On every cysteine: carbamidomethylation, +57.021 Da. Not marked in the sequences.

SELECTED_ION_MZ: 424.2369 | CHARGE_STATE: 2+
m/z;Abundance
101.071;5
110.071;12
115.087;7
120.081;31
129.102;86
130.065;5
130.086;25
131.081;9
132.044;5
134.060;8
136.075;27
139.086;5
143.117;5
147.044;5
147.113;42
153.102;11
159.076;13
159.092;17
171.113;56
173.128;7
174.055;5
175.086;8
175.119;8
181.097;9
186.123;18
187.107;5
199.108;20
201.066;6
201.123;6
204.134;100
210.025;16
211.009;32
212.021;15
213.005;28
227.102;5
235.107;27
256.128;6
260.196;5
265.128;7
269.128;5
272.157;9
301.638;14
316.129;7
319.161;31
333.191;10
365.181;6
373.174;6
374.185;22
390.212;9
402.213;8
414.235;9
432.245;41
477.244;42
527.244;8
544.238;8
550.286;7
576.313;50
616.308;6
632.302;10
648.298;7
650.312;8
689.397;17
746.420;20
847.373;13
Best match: TGIVSGWK
Assignment confidence: secure, 99%
Molecular formula: C39H62N10O11; Theoretical neutral mass: 846.4600 Da; Precursor error: -0.8 ppm; Intensity explained: 32%; Bonds covered: 7 of 7; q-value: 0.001; Protein: Vitamin K-dependent protein Z (proz.L, A0A1L8HH14); Species: Xenopus laevis; Neutral mass: 846.459 Da; Cleavage: one end was not made by the enzyme; Order not fixed by the main ion series: none
Peak identities: 147.113 = y1 | 333.191 = y2 | 390.212 = y3 | 477.244 = y4 | 576.313 = y5 | 689.397 = y6 | 746.420 = y7 | 159.076 = b2 | 272.157 = b3 | 129.102 = y1-H2O | 130.086 = y1-NH3 | 131.081 = a2 | 159.092 = immonium W

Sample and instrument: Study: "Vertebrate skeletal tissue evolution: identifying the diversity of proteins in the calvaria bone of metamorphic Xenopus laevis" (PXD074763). In terms of species, the sample is from Xenopus laevis. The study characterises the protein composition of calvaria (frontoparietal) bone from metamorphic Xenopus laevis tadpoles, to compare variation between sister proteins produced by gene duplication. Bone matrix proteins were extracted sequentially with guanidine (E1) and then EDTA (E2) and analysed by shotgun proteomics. Experimental condition: material: calvaria bone (frontoparietal); time: stage NF60 (metamorphic tadpole). The proteins had been digested by trypsin. The instrument in this experiment was Q Exactive HF-X. These are deconvoluted peaks, so an ion of higher charge, the precursor included, can appear at its 1+ m/z.